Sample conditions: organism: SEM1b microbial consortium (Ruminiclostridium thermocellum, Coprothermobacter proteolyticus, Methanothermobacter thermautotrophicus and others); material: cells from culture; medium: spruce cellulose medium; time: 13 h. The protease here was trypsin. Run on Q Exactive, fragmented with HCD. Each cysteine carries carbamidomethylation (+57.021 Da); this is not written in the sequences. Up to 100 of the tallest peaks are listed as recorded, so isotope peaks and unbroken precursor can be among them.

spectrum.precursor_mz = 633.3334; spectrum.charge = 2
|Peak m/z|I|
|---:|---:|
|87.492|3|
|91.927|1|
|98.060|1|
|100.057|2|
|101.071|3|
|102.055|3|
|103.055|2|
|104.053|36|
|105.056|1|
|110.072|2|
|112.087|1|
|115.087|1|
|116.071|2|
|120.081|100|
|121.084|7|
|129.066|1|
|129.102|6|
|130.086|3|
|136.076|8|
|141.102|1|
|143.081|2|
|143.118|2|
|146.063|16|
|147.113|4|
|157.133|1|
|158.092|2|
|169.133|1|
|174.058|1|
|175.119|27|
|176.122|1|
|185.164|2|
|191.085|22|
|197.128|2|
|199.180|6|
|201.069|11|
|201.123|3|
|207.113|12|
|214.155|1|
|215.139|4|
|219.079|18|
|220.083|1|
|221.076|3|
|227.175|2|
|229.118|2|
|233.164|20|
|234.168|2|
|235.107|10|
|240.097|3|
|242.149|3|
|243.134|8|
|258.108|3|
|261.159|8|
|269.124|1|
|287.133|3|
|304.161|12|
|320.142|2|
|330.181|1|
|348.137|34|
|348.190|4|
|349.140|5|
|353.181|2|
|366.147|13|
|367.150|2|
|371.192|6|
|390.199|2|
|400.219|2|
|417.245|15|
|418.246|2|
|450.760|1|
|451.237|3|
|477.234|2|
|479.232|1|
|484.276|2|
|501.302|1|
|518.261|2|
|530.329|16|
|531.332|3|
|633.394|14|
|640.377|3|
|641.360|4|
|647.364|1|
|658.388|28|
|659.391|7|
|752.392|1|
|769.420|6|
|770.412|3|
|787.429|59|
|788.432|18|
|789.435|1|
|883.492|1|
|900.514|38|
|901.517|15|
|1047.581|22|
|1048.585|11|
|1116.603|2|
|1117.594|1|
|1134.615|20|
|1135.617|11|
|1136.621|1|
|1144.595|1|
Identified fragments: 175.119 is y1 +R, 304.161 is y2 +E, 417.245 is y3 +I, 530.329 is y4 +I, 658.388 is y5 +Q, 787.429 is y6 +E, 900.514 is y7 +L, 450.760 is y7 2+, 1047.581 is y8 +F, 1134.615 is y9 +S, 219.079 is b2 +MS, 366.147 is b3 +F, 479.232 is b4 +L, 158.092 is y1-NH3, 287.133 is y2-NH3, 400.219 is y3-NH3, 640.377 is y5-H2O, 641.360 is y5-NH3, 769.420 is y6-H2O, 883.492 is y7-NH3, 1116.603 is y9-H2O, 201.069 is b2-H2O, 348.137 is b3-H2O, 191.085 is a2, 451.237 is a4, 199.180 is internal II-CO, 207.113 is internal SF-CO, 214.155 is internal QI-CO, 215.139 is internal LE-CO, 227.175 is internal II, 233.164 is internal FL-CO, 235.107 is internal SF, 240.097 is internal EQ-H2O, 242.149 is internal QI, 243.134 is internal LE, 258.108 is internal EQ, 261.159 is internal FL, 330.181 is internal SFL-H2O, 348.190 is internal SFL, 353.181 is internal LEQ-H2O, 371.192 is internal LEQ, 390.199 is internal FLE, 477.234 is internal SFLE, 484.276 is internal LEQI, 518.261 is internal FLEQ, 101.071 is imm Q, 102.055 is imm E, 104.053 is imm M, 112.087 is imm R-NH3, 120.081 is imm F, 105.056 is imm M iso1, 121.084 is imm F iso1, 176.122 is y1 iso1, 220.083 is b2 iso1, 234.168 is internal FL-CO iso1, 349.140 is b3-H2O iso1, 367.150 is b3 iso1, 418.246 is y3 iso1, 531.332 is y4 iso1, 659.391 is y5 iso1, 788.432 is y6 iso1, 789.435 is y6 iso2, 901.517 is y7 iso1, 1048.585 is y8 iso1, 1135.617 is y9 iso1, 1136.621 is y9 iso2
Peptide matches:
- MSFLEQIIER (99%)
Chemical formula: C56H92N14O17S
Explained intensity: 87%
Species: Acetivibrio thermocellus
Neutral mass: 1264.652 Da
Residues the ladder does not order: none